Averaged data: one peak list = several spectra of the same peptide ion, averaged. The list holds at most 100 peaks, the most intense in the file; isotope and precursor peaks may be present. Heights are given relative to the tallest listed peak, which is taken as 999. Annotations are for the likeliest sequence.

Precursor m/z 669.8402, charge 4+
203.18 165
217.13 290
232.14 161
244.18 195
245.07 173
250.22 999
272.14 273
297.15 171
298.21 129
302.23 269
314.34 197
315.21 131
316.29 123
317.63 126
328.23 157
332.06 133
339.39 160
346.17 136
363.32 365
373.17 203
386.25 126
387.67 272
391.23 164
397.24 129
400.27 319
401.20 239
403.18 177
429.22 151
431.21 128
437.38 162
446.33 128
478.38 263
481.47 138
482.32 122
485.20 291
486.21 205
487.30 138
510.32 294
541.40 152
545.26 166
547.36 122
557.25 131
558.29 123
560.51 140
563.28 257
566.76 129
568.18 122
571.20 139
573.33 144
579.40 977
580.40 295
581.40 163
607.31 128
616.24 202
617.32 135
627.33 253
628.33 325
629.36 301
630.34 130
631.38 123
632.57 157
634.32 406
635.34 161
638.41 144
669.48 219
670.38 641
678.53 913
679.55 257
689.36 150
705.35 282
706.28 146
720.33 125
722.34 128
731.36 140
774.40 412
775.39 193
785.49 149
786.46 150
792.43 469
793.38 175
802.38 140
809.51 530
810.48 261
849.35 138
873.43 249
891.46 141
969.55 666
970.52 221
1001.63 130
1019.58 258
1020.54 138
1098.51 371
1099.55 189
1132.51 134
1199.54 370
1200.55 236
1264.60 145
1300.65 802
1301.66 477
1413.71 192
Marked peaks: 244.18 y2+, 272.14 b3+, 363.32 y3+, 400.27 b4+, 478.38 y4+, 563.28 b5+, 566.76 b12++, 579.40 y5+, 580.40 y5+ iso1, 632.57 b13++, 634.32 b6+, 635.34 b6+ iso1, 678.53 y6+, 679.55 y6+ iso1, 689.36 b14++, 705.35 b7+, 706.28 b7+ iso1, 774.40 b8-H2O+, 792.43 b8+, 793.38 b8+ iso1, 809.51 y7+, 810.48 y7+ iso1, 891.46 b9+, 969.55 y8+, 970.52 y8+ iso1, 1019.58 b11+, 1020.54 b11+ iso1, 1098.51 y9+, 1099.55 y9+ iso1, 1199.54 y10+, 1200.55 y10+ iso1, 1300.65 y11+, 1301.66 y11+ iso1, 1413.71 y12+
Peptide: SALQYAASVAGLMITTEC(cam)MVTDL(+6)PK (firm)
Modifications: carbamidomethylation on C18 and a heavy SILAC label on L23 | Chemical formula: C109[13C]6H192N28O38S3 | Theoretical neutral mass: 2675.3316 Da | Share of listed intensity explained: 48% | From protein: Chaperonin GroEL (groEL, P0A6F5) | Location: 502-526 | Order taken from the database: S1-L3, A10-G11, P24-K25

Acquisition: Material from Escherichia coli was analysed. Fragmentation | HCD. Expect fragment mass errors of up to 0.5 m/z.